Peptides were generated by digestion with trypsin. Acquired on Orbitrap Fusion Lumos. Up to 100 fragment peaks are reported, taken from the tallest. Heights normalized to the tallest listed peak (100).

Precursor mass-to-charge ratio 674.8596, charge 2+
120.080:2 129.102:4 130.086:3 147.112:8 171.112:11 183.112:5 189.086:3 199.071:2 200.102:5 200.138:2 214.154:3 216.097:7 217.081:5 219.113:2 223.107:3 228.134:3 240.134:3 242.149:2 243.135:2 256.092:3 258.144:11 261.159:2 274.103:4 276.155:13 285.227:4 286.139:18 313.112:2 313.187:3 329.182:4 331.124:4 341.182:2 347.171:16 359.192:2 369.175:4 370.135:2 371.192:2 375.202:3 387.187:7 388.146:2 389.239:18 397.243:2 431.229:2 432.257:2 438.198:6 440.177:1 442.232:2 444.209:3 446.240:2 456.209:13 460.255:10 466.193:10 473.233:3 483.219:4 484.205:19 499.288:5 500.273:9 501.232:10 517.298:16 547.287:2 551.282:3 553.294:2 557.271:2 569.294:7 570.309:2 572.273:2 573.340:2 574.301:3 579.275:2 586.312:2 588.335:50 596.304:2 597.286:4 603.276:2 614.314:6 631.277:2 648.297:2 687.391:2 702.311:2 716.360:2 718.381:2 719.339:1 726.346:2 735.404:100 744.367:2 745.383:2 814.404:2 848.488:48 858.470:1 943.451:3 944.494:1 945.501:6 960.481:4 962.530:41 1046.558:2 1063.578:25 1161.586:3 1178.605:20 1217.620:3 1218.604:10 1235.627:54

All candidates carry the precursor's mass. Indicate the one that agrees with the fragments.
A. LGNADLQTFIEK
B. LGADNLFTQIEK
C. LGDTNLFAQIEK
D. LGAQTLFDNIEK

Final answer: C, LGDTNLFAQIEK. b and y ions matched in the spectrum: 7 for A, 9 for B, 17 for C and 8 for D.

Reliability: 0.99
Ions assigned:
735.404,y6
1235.627,y11
588.335,y5
848.488,y7
962.530,y8
1063.578,y9
1178.605,y10
484.205,b5-17
389.239,y3
286.139,b3
517.298,y4
347.171,FAQ internal
276.155,y2
171.112,b2
258.144,a3
460.255,LFAQ internal
501.232,b5
1218.604,y11-17
500.273,y4-17
147.112,y1
387.187,b4
216.097,TN internal
945.501,y8-17
614.314,b6
499.288,y4-18
217.081,DT internal
200.102,AQ internal
597.286,b6-17
483.219,b5-18
960.481,b9
369.175,b4-18
331.124,DTN internal
329.182,TNL internal
274.103,GDT internal
129.102,y1-18
189.086,DT-28 internal
228.134,NL internal
313.187,AQI internal
375.202,NLF internal
130.086,y1-17
1217.620,y11-18
444.209,DTNL internal
256.092,GDT-18 internal
943.451,b9-17
1161.586,y10-17
473.233,a5
214.154,QI-28 internal
446.240,NLFA internal
718.381,y6-17
388.146,GDTN internal
359.192,a4
442.232,AQIE internal
313.112,DTN-18 internal
1046.558,y9-17
200.138,NL-28 internal
261.159,LF internal
199.071,DT-18 internal
596.304,b6-18
814.404,b8-18
371.192,QIE internal
219.113,FA internal
120.080,imm F
243.135,IE internal
242.149,QI internal